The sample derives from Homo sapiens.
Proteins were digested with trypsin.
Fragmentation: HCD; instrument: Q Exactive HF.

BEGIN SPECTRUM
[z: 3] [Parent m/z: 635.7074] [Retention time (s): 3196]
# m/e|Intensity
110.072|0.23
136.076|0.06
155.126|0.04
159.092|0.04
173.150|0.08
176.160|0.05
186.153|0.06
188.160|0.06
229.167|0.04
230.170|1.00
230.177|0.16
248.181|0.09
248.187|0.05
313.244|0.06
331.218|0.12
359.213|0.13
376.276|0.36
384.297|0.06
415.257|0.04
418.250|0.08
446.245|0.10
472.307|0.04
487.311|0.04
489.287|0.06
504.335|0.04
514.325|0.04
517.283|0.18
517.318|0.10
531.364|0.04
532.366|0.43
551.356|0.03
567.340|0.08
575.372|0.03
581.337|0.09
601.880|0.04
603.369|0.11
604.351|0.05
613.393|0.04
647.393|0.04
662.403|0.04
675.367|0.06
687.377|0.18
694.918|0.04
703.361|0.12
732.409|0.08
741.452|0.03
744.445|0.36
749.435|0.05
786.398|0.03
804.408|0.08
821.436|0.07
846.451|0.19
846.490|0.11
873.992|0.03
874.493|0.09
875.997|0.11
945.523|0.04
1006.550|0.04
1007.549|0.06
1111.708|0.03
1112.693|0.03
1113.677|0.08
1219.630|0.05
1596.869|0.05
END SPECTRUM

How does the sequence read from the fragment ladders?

A neutral mass of 1904.100 Da follows from the precursor at m/z 635.7074 with charge 3+.

y series, read from the C-terminus, beginning at water plus a proton (19.018):
y1 376.276: +357.258 = K(+229.16)
y(n) 532.366: +156.090 = a gap, perhaps R, or G + V
y(n) 647.393: +115.027 = D
y(n) 744.445: +97.052 = P
MH+ minus the last y ion: 1160.66 = a gap, not read here

Beginning at a proton (1.007), read the b ions from the N-terminus:
b1 359.213: +358.206 = E with the terminal +229.16
b2 446.245: +87.032 = S
b3 517.283: +71.038 = A
b4 703.361: +186.078 = W
b5 804.408: +101.047 = T

Given the precursor mass, the b ion at 804.408 and the y ion at 744.445 break bonds that are 357.26 apart: K(+229.16)

Reading, N- to C-terminus: (tmt)-ESAWTK(tmt)PD[156.090]K(tmt) (unresolved stretches are given as masses).

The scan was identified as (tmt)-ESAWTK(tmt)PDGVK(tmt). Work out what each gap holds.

156.090: GV, 156.090 by calculation
The peptide's calculated mass is 1904.098 Da.

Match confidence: near certain, 99%
Ion assignments:
mz,ion
159.092,imm. W
230.170,intact tag
331.218,a1
359.213,b1
376.276,y1
418.250,a2
446.245,b2
489.287,a3
517.283,b3
532.366,y3
551.356,y6(2+)
581.337,b6(2+)
601.880,y7(2+)
647.393,y4
675.367,a4
687.377,b8(2+)
694.918,y8(2+)
703.361,b4
744.445,y5
786.398,b5-18
804.408,b5